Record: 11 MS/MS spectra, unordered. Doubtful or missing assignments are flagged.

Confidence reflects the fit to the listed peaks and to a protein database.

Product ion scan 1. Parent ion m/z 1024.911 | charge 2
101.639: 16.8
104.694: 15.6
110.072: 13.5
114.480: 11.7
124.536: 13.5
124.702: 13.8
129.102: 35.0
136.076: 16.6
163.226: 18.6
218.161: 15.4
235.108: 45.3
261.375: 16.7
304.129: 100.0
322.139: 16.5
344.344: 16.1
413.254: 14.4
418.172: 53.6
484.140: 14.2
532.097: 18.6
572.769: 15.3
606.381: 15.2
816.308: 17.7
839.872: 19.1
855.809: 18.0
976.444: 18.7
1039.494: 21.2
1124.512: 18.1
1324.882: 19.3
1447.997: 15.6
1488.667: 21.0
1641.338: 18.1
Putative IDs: unidentified

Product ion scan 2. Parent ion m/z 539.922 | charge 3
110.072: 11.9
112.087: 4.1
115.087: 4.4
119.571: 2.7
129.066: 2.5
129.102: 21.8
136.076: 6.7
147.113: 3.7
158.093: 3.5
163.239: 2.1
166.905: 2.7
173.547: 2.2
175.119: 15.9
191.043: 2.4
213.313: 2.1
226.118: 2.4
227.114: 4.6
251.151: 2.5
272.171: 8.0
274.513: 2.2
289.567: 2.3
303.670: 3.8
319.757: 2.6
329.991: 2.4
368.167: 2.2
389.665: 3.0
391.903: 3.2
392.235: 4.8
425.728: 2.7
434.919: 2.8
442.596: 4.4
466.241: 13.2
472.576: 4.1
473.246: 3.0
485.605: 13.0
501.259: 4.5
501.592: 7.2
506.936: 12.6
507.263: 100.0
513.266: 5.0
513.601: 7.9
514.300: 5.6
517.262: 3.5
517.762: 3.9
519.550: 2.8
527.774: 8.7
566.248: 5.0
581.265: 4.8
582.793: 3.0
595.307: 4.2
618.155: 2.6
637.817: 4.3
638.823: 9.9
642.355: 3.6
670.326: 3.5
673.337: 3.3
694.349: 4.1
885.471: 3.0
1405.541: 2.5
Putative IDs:
1. SRSNS[Phospho]GVRLDGYAR, moderate, 75%
2. SRS[Phospho]NSGVRLDGYAR, very weak, 20%
Annotation for the first candidate:
507.263,parent-H3PO4(3+)
175.119,y1
466.241,y4
638.823,y12-H3PO4(2+)
527.774,b10-H3PO4(2+)
136.076,Y immonium
581.265,y5
227.114,b2-NH3
637.817,b12-H3PO4(2+)
595.307,y11-H3PO4(2+)
112.087,R-NH3 immonium
694.349,y6
158.093,y1-NH3
670.326,b7-H3PO4
673.337,b13-H3PO4(2+)
425.728,y7(2+)

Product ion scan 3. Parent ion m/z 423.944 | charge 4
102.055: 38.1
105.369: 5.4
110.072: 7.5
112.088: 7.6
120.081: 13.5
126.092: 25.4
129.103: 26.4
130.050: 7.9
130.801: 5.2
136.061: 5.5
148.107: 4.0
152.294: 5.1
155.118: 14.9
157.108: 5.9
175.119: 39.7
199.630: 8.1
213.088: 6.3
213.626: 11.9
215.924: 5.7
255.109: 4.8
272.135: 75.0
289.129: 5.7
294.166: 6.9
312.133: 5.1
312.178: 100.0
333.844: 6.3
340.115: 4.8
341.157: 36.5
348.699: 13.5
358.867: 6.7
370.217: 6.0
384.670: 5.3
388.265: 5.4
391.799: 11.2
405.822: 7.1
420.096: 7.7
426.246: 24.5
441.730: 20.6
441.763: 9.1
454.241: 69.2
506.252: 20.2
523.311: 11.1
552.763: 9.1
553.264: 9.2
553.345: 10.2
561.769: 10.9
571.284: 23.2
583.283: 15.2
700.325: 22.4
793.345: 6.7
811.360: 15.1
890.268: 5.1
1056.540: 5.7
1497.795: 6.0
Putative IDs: no reliable match

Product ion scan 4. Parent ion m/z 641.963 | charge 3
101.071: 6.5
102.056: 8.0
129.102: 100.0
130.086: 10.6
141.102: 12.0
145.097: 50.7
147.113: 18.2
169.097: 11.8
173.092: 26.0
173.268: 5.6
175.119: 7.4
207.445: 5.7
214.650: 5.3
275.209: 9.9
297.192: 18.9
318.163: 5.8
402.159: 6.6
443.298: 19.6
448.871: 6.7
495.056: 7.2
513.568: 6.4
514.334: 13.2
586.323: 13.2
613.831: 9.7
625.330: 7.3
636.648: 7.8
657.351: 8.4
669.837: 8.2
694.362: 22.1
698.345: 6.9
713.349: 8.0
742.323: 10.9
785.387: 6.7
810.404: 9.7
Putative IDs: no confident match

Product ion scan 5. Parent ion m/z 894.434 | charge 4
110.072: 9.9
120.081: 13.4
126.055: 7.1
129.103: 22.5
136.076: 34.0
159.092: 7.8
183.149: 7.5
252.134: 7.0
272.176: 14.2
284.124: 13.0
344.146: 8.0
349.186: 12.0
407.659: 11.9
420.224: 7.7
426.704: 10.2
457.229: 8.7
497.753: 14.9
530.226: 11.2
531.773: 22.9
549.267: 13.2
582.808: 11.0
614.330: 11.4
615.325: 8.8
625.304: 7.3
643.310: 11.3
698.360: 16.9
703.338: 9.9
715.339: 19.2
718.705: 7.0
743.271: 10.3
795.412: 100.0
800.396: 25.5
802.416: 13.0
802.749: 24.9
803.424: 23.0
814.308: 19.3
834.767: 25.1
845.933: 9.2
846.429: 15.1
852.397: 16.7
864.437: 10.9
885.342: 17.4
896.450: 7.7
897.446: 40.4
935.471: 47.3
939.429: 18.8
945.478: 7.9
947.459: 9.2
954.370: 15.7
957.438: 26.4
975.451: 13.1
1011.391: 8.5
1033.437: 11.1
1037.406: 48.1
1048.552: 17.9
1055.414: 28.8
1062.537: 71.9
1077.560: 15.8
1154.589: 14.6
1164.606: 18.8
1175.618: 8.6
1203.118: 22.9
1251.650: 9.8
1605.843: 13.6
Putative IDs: none found

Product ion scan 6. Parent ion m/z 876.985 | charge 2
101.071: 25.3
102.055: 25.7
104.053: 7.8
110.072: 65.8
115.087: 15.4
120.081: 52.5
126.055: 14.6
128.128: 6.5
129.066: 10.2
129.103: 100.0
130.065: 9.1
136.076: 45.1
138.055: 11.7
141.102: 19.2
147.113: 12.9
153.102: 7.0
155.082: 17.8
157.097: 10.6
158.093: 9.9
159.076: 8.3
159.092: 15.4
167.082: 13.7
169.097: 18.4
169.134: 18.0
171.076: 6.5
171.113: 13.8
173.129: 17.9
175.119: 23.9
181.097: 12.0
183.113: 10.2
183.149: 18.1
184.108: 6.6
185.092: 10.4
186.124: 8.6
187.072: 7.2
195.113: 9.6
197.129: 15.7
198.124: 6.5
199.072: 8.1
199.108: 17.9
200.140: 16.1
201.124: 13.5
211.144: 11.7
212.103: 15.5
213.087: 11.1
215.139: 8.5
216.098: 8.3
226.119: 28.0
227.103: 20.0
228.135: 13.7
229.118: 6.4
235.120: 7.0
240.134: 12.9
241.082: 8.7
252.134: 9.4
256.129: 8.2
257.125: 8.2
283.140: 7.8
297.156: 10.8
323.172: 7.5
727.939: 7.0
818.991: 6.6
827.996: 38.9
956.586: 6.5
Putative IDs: no reliable match

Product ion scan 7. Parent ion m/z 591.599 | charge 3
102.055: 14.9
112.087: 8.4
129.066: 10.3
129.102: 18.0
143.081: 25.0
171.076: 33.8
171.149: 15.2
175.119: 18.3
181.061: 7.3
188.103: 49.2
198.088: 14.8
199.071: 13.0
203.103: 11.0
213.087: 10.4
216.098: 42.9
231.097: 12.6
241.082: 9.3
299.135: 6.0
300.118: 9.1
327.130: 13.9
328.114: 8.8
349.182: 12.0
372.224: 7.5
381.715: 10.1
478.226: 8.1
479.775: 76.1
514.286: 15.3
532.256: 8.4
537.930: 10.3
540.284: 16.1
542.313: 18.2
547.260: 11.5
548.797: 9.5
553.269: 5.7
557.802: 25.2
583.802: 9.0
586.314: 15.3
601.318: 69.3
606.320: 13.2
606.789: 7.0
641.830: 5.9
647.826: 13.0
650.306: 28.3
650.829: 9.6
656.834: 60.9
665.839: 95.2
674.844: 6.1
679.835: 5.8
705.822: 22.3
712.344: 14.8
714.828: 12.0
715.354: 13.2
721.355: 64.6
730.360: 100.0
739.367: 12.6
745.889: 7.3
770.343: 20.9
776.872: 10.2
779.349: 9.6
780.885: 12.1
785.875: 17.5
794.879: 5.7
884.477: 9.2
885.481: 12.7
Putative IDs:
1. NTEESSS[Phospho]PVRKESSR, strong, 95%
Annotation:
730.360,y13-H3PO4(2+)
665.839,y12-H3PO4(2+)
479.775,y8(2+)
601.318,y11-H3PO4(2+)
188.103,a2
216.098,b2
650.306,y11(2+)
557.802,y10-H3PO4(2+)
705.822,y12-H2O(2+)
770.343,y13-H2O(2+)
175.119,y1
514.286,y9-H3PO4(2+)
102.055,E immonium
198.088,b2-H2O
327.130,b3-H2O
606.320,y5
199.071,b2-NH3
231.097,TE internal
780.885,y14-H3PO4(2+)
714.828,y12(2+)
349.182,y3
203.103,TE-CO internal
213.087,TE-H2O internal
381.715,y6(2+)
779.349,y13(2+)
328.114,b3-NH3
112.087,R-NH3 immonium
478.226,y4
606.789,y10(2+)

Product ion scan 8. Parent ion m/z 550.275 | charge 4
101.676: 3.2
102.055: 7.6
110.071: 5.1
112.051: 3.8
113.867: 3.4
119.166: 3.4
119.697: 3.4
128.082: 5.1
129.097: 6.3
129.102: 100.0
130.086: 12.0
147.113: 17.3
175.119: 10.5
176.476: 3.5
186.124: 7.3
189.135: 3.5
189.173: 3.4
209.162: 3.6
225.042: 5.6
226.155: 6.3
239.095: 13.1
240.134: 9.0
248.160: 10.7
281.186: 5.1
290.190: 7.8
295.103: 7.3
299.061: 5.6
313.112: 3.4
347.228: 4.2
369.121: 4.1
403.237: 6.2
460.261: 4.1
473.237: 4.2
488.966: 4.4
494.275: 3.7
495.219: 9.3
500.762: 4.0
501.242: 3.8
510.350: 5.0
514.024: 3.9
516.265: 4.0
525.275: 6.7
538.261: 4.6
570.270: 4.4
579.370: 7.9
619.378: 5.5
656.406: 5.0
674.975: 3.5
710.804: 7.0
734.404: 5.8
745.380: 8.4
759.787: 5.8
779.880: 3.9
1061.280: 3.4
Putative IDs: unidentified

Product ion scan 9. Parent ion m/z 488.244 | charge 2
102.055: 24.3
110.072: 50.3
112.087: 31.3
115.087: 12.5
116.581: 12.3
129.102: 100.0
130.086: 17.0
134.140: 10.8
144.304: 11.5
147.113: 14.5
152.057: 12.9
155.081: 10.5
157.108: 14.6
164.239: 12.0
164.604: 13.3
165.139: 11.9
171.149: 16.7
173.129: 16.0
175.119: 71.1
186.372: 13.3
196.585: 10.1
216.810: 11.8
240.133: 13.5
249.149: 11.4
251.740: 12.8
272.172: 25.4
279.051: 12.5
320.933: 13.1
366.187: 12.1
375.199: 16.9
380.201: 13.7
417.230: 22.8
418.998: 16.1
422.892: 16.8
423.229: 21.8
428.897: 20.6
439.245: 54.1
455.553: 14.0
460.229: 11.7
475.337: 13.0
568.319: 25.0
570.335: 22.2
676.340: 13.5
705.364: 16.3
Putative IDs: not identified

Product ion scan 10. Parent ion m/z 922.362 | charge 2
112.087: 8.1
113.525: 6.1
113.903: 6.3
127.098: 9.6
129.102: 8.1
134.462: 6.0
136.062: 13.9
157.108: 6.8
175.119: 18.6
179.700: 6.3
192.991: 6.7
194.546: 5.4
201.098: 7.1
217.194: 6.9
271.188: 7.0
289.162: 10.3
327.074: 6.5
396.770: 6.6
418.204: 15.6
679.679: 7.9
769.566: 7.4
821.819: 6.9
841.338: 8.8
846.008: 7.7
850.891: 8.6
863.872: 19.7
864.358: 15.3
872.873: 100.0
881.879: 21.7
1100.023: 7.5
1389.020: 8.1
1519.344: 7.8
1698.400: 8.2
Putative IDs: none found

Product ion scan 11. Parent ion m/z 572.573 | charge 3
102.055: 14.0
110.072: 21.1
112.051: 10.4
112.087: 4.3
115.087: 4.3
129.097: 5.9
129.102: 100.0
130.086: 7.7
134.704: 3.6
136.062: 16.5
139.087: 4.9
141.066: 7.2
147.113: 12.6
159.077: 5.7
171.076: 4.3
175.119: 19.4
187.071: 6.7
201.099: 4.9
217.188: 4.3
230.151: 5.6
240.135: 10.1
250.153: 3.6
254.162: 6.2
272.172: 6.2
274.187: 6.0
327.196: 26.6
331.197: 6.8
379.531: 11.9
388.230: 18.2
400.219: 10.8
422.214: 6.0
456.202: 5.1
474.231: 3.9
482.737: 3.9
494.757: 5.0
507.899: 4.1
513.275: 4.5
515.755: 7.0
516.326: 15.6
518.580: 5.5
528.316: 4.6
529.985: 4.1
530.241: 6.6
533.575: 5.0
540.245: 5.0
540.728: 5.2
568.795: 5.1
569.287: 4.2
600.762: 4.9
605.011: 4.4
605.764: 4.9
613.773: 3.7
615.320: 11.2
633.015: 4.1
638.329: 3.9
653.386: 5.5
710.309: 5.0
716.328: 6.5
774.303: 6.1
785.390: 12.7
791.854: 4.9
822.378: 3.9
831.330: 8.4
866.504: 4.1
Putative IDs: not identified

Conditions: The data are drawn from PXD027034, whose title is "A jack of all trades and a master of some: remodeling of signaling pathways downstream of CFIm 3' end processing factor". Species: Homo sapiens. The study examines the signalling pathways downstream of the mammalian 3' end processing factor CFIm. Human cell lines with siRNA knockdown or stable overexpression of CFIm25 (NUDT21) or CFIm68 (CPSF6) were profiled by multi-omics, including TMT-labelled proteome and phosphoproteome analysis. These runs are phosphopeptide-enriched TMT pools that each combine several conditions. Measurements were performed with Q Exactive HF as the instrument.